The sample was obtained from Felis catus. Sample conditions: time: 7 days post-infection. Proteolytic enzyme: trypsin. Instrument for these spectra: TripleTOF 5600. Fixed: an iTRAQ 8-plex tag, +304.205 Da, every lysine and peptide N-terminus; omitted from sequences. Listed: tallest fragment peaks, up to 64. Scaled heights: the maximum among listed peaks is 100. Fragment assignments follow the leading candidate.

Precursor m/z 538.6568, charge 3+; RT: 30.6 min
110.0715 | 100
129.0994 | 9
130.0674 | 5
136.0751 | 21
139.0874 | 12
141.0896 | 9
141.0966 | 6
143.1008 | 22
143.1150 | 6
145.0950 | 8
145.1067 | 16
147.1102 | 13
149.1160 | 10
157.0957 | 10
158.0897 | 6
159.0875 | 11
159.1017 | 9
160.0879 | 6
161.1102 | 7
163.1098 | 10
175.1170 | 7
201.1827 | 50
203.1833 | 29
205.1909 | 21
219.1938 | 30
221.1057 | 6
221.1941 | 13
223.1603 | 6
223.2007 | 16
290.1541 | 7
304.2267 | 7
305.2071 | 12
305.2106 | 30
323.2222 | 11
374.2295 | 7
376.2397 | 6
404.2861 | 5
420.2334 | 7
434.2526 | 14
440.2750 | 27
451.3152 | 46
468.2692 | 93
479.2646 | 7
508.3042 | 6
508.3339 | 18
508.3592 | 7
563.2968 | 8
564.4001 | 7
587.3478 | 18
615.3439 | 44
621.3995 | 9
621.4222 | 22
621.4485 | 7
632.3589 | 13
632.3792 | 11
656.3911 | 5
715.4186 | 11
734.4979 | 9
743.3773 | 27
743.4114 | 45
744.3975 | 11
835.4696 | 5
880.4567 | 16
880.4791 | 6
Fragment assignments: 451.3152: y1, 508.3339: y2, 621.4222: y3, 734.4979: y4, 468.2692: b1, 615.3439: b2, 743.4114: b3, 880.4567: b4, 440.2750: a1, 587.3478: a2, 715.4186: a3, 110.0715: Imm-H, 136.0751: Imm-Y, 305.2106: tag ion
First choice: YFQHLLGK (confident, 99%)
Chemical formula: C63[13C]14H120N18[15N]2O17
Calculated monoisotopic mass: 1612.9551 Da
Intensity explained: 47%
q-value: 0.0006
Taxon: Felis catus
Order not shown by the fragments: none